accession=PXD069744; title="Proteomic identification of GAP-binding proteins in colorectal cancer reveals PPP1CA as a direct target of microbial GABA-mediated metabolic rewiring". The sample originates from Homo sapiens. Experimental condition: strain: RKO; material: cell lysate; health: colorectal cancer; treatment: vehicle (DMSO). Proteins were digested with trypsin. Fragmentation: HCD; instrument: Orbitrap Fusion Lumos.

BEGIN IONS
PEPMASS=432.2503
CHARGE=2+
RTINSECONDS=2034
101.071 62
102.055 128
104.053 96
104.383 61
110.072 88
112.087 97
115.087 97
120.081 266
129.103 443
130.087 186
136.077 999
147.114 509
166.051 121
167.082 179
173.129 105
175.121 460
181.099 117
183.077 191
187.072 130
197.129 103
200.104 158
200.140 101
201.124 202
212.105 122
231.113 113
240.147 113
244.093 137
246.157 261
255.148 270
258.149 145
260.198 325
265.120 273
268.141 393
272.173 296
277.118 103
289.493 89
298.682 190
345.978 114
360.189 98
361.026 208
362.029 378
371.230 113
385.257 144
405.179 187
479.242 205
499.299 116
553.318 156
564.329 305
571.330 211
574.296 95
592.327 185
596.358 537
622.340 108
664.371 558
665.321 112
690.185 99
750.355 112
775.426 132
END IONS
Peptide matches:
1. [Gln->pyro-Glu]-QRPNLPR [99%]
PTMs: cyclisation to pyroglutamate on the N-terminus; Molecular formula: C37H62N14O10; Theoretical neutral mass: 862.4773 Da; Bonds covered: 5 of 6; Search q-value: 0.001; Precursor neutral mass: 862.486 Da; Residues the ladder does not order: Q1-R2
Interpreted peaks: 175.121 = y1, 272.173 = y2, 385.257 = y3, 499.299 = y4, 596.358 = y5, 298.682 = y5^2, 268.141 = b2, 479.242 = b4, 592.327 = b5, 255.148 = y2-NH3, 231.113 = b4-H2O^2, 240.147 = a2, 564.329 = a5, 101.071 = immonium Q, 112.087 = immonium R-NH3